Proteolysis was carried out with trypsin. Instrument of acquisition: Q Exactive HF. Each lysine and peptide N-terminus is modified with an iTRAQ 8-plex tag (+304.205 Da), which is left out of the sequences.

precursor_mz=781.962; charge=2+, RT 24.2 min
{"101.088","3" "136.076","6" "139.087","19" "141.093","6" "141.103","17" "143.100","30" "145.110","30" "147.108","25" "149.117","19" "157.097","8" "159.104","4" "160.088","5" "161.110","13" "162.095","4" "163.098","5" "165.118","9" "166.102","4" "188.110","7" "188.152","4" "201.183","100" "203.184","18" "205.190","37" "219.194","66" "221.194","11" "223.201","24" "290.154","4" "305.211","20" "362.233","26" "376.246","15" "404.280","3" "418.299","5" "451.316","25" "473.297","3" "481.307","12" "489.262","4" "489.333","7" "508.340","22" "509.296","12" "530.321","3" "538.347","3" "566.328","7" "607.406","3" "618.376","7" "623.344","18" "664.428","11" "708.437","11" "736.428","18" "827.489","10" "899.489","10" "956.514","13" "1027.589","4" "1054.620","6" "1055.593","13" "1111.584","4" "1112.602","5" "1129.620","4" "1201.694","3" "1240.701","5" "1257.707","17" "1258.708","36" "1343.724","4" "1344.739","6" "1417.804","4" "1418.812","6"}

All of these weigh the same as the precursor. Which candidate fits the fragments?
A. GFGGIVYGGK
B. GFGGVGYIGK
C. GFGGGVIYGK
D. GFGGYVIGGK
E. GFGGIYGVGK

E, which is GFGGIYGVGK.

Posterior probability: 99%
Interpreted peaks: 451.316 = y1, 508.340 = y2, 607.406 = y3, 664.428 = y4, 827.489 = y5, 1054.620 = y8, 1201.694 = y9, 362.233 = b1, 509.296 = b2, 566.328 = b3, 623.344 = b4, 736.428 = b5, 899.489 = b6, 956.514 = b7, 1055.593 = b8, 1112.602 = b9, 481.307 = a2, 708.437 = a5, 1027.589 = a8, 136.076 = imm. Y, 305.211 = cleaved tag